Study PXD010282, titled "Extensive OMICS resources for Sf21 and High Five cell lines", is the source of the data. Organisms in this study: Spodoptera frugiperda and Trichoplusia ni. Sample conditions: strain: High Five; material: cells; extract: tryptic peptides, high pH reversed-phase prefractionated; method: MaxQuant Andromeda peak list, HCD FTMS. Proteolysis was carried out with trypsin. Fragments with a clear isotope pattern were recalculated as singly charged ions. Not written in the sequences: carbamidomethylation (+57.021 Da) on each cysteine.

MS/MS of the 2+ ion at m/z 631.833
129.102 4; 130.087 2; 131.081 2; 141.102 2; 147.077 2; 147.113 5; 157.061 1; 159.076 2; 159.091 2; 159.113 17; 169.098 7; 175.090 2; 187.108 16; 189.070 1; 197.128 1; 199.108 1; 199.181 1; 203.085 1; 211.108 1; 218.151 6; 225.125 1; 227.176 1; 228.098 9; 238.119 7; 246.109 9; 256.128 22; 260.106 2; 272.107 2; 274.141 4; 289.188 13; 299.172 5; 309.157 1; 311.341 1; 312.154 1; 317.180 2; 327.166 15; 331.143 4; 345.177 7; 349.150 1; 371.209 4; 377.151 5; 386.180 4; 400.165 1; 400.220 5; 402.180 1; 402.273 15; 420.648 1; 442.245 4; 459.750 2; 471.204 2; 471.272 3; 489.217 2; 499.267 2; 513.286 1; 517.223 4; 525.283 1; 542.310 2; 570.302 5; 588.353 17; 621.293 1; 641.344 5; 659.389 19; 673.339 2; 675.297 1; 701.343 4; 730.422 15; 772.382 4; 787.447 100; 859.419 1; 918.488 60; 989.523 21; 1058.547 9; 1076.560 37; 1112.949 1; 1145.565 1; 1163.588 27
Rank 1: VSSAMGAAWLAAK - 0.99
Explained intensity: 86%
Bonds covered: 12 of 12
Residues whose order the peaks leave open: none
Fragment assignments:
129.102 y1-H2O
130.087 y1-NH3
131.081 int SA-CO
147.113 y1
159.076 int SA
159.091 immonium W
159.113 a2
169.098 b2-H2O
175.090 int AM-CO
187.108 b2
189.070 int MG
203.085 int AM
218.151 y2
228.098 int SSA-H2O
246.109 int SSA
256.128 b3-H2O
260.106 int AMG
274.141 b3
289.188 y3
317.180 a4
327.166 b4-H2O
331.143 int AMGA
345.177 b4
371.209 int AWL
377.151 int SSAM
386.180 int GAAW
402.273 y4
442.245 int AAWL
459.750 y9^2+
588.353 y5
659.389 y6
730.422 y7
787.447 y8
918.488 y9
989.523 y10
1058.547 y11-H2O
1076.560 y11
1145.565 y12-H2O
1163.588 y12